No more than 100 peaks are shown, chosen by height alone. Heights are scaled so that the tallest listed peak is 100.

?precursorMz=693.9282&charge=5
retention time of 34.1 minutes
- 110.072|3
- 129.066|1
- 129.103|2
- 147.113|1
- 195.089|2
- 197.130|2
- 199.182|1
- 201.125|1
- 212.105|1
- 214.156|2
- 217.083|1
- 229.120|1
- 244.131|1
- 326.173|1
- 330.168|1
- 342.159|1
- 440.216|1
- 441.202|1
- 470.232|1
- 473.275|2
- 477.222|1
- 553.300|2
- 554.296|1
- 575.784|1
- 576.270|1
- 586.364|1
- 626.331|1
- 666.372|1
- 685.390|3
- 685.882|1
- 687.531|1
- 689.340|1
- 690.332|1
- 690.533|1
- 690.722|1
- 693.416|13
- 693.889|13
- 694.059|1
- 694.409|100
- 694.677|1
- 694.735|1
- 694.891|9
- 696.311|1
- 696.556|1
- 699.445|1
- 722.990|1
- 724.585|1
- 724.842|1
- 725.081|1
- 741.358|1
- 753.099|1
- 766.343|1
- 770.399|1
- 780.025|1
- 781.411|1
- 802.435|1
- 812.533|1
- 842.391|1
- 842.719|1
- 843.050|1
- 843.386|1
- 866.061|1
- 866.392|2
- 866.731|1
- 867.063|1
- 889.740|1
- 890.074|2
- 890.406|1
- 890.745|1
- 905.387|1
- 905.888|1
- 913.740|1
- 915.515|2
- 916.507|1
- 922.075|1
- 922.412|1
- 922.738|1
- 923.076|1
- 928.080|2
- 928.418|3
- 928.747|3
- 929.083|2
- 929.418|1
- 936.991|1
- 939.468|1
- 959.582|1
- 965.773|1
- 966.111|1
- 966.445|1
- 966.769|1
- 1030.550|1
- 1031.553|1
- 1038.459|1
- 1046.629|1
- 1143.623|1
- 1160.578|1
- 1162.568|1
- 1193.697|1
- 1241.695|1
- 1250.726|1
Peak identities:
m/z 147.113: y1 +K
m/z 626.331: y5
m/z 741.358: y6 +D
m/z 939.468: y8 +PT
m/z 470.232: y8++
m/z 575.784: y10++ +PN
m/z 766.343: y13++ +E[Cation:Ca]TI
m/z 905.387: y15++ +YD
m/z 866.061: y22+++
m/z 889.740: y23+++ +A
m/z 928.080: y24+++ +D
m/z 965.773: y25+++ +L
m/z 129.103: y1-H2O
m/z 326.173: b3-NH3
m/z 440.216: b4-H2O
m/z 441.202: b4-NH3
m/z 553.300: b5-H2O
m/z 781.411: b7-H2O
m/z 770.399: b14-H2O++
m/z 214.156: a2
m/z 690.332: p-H2O^5
m/z 690.533: p-NH3^5
m/z 330.168: ITD internal
m/z 110.072: imm. H
m/z 866.392: y22+++ 13C
m/z 866.731: y22+++ 13C2
m/z 867.063: y22+++ 13C3
m/z 890.074: y23+++ 13C
m/z 890.406: y23+++ 13C2
m/z 890.745: y23+++ 13C3
m/z 905.888: y15++ 13C
m/z 928.418: y24+++ 13C
m/z 928.747: y24+++ 13C2
m/z 929.083: y24+++ 13C3
m/z 966.111: y25+++ 13C
m/z 966.445: y25+++ 13C2
Candidate sequences:
- QITDLLDAAGMKYHVYDETIPNPTDENVHK plus a calcium ion in place of two protons (+37.947 Da), site not determined, 40%
Neutral mass: 3464.605 Da

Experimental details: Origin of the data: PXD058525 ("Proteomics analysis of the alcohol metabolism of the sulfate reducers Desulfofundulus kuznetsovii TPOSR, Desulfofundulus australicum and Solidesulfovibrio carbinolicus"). The sample: material: cells; genotype: wild type; treatment: electron donor: methanol; dose: 20 mM; medium: sulfate basal medium with cobalt and vitamin B12; time: mid-exponential phase. Digestion: trypsin. Spectra were acquired by HCD fragmentation; the instrument was Orbitrap Exploris 480.